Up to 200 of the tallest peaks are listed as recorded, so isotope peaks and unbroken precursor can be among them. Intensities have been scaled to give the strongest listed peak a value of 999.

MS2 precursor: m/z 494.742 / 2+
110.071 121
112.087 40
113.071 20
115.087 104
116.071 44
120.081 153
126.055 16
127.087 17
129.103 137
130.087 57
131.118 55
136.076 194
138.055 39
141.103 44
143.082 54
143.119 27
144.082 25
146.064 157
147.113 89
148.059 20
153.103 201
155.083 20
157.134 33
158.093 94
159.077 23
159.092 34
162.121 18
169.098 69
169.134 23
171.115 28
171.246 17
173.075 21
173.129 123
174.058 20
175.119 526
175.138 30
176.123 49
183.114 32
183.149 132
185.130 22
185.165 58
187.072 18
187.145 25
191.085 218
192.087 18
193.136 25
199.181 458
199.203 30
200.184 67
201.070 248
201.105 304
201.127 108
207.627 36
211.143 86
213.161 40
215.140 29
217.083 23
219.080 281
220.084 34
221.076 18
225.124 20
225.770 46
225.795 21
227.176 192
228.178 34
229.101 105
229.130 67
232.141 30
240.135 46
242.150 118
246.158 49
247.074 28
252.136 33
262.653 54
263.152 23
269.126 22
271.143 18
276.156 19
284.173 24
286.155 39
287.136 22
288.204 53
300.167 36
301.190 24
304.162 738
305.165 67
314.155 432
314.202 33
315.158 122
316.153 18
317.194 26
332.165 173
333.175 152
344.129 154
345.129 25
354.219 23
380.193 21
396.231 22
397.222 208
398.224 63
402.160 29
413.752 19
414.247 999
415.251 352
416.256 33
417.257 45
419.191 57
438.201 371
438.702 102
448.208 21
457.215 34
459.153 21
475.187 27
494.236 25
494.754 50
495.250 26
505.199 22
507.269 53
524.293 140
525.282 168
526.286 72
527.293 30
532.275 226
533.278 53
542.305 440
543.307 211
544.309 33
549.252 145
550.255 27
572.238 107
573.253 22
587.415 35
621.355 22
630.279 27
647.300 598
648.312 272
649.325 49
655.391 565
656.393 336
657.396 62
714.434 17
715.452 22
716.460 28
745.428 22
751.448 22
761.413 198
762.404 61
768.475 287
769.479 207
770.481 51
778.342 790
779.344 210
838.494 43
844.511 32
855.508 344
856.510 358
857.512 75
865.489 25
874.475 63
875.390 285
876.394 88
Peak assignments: y1 +R (175.119) | y2 +E (304.162) | y3 +D (419.191) | y4 +I (532.275) | y5 +D (647.300) | y6 +M (778.342) | y7 +P (875.390) | y7 2+ (438.201) | b2 +LP (211.143) | b4 +MD (457.215) | y1-NH3 (158.093) | y2-H2O (286.155) | y2-NH3 (287.136) | y3-NH3 (402.160) | y5-NH3 (630.279) | b2-H2O (193.136) | a2 (183.149) | PMD internal (344.129) | MDID internal (475.187) | PMDID internal (572.238) | imm R-NH3 (112.087) | y1 13C (176.123) | y2 13C (305.165) | PMD internal 13C (345.129) | y7 2+ 13C (438.702) | y4 13C (533.278) | y6 13C (779.344) | y7 13C (876.394)
Matches:
1. LPMDIDER, 0.95
Modifications: none; Theoretical neutral mass: 987.4695 Da; Cleavages seen: 7 of 7

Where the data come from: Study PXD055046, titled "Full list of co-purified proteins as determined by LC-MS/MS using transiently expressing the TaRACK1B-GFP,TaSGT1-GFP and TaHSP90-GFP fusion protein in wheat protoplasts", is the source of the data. The origin of the sample is Triticum aestivum. The sample: material: protoplasts; genotype: transient expression of TaSGT1-GFP; treatment: bait TaSGT1-GFP; time: 16 h after transfection; extract: immunoprecipitation eluate. Digestion was done with trypsin. MS/MS fragmentation: HCD.